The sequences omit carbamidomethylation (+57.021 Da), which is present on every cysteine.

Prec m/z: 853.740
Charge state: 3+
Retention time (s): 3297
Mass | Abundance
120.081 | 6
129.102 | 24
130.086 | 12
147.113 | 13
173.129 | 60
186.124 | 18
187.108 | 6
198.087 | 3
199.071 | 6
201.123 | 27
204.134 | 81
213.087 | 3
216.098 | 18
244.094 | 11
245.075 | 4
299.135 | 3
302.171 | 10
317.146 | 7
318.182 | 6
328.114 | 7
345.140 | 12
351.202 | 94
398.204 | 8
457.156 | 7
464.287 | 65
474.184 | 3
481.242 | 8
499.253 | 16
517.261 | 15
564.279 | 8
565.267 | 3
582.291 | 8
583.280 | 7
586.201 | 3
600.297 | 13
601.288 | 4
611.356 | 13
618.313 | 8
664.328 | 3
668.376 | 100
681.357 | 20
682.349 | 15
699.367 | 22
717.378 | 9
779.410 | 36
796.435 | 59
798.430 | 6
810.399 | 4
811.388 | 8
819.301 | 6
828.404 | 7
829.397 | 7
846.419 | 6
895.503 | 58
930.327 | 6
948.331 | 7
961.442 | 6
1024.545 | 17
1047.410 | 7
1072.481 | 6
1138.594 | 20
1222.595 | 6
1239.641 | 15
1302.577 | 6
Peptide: TVTNTTVEDETETNEVQGFLFGK - 99%
Modified residues: none; Molecular formula: C110H171N27O43; Calculated monoisotopic mass: 2558.2024 Da; Cleavages seen: 18 of 22; Protein: UDP-glucose:glycoprotein glucosyltransferase 2 (UGGT2, Q9NYU1); Position in protein: 253-275; Protein's organism: Homo sapiens; Measured neutral mass: 2558.198 Da
Ion assignments: immonium F at 120.08, y1-H2O at 129.10, y1-NH3 at 130.09, y1 at 147.11, a2 at 173.13, y2-H2O at 186.12, y2-NH3 at 187.11, int(TN-H2O) at 198.09, b2 at 201.12, y2 at 204.13, int(TN) at 216.10, int(NE) at 244.09, int(ED) at 245.08, int(TNT-H2O) at 299.14, b3 at 302.17, int(TNT) at 317.15, int(GFL) at 318.18, int(ETN) at 345.14, y3 at 351.20, b4-H2O at 398.20, y4 at 464.29, int(ETNE) at 474.18, b5-H2O at 499.25, b5 at 517.26, b6-H2O at 600.30, b6-NH3 at 601.29, y5 at 611.36, b6 at 618.31, y6 at 668.38, b7-H2O at 699.37, b7 at 717.38, y7-NH3 at 779.41, y7 at 796.44, b8-H2O at 828.40, b8-NH3 at 829.40, b8 at 846.42, y8 at 895.50, b9 at 961.44, y9 at 1024.55, b10-H2O at 1072.48, y10 at 1138.59, y11 at 1239.64, b12-H2O at 1302.58

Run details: organism=Homo sapiens. The digest was prepared with trypsin. MS/MS fragmentation: HCD.